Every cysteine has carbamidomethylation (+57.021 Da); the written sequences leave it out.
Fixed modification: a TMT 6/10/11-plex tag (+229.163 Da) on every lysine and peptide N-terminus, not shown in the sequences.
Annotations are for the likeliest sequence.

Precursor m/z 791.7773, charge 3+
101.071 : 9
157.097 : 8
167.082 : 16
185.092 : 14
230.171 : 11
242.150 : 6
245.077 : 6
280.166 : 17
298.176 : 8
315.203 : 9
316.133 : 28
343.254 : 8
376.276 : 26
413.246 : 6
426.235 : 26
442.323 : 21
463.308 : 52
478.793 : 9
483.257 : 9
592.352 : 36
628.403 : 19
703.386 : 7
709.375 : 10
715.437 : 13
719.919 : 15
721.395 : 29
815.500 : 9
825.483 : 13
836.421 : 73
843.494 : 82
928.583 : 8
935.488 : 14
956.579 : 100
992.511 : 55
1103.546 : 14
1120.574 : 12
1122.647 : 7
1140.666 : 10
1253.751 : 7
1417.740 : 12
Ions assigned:
imm(Q)	101.07
internal GV	157.10
internal PS-H2O	167.08
internal PS	185.09
tag ion	230.17
internal QL	242.15
internal DE	245.08
internal LPS-H2O	280.17
internal LPS	298.18
b1+	343.25
y1+	376.28
internal SQLP	426.24
b2+	442.32
y2+	463.31
internal PSLQG	483.26
y3+	592.35
b3+	628.40
y4-H2O+	703.39
y11++	709.38
b4+	715.44
y4+	721.40
a5+	815.50
b5-H2O+	825.48
y5+	836.42
b5+	843.49
a6+	928.58
y6+	935.49
b6+	956.58
y7+	992.51
y8-NH3+	1103.55
y8+	1120.57
b8-H2O+	1122.65
b8+	1140.67
b9+	1253.75
y11+	1417.74
Interpretation: LVWSQLPSLQGVDEESK (99%)
PTMs: only the fixed ones; Elemental formula: C101[13C]8H175N23[15N]2O33; Monoisotopic mass: 2372.2993 Da; Precursor mass error: +4.5 ppm; Explained intensity: 92%; Observed mass: 2372.310 Da; Order taken from the database: P7-S8

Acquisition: Sample from Rattus norvegicus. The proteins were cleaved with trypsin. Run on Q Exactive HF, fragmented with HCD.